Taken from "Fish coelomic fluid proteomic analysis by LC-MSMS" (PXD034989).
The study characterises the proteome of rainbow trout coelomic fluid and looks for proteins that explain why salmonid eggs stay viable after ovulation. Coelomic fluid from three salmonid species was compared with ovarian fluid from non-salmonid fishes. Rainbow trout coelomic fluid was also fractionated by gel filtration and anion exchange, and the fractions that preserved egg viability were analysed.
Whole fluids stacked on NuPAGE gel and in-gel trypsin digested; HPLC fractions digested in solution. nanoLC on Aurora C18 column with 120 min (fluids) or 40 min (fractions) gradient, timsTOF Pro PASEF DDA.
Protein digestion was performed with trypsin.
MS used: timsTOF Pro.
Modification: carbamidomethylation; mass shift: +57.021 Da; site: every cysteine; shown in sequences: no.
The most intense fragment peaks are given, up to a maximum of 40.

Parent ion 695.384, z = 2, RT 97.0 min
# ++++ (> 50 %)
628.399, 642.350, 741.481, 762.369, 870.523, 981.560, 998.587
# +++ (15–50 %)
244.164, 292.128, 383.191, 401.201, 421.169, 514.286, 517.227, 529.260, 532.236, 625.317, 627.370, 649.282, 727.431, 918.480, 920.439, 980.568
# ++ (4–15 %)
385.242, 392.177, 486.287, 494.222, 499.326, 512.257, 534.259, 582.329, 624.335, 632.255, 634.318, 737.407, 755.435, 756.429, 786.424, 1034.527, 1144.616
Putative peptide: DLYQELSALIPK (prob. 99%)
Mods: none
Monoisotopic mass: 1388.7551 Da
Precursor neutral mass: 1388.753 Da
Order taken from the database: D1-Y3, S7-A8, P11-K12
Peaks accounted for: 870.523 (y(8)) | 741.481 (y(7)) | 628.399 (y(6)) | 998.587 (y(9)) | 762.369 (b(6)) | 981.560 (y(9)-NH3) | 980.568 (y(9)-H2O) | 244.164 (y(2)) | 649.282 (b(5)) | 292.128 (YQ internal) | 421.169 (YQE internal) | 401.201 (ELSA internal) | 920.439 (b(8)) | 632.255 (b(5)-NH3) | 385.242 (LSAL internal) | 1144.616 (y(10)-NH3) | 392.177 (b(3))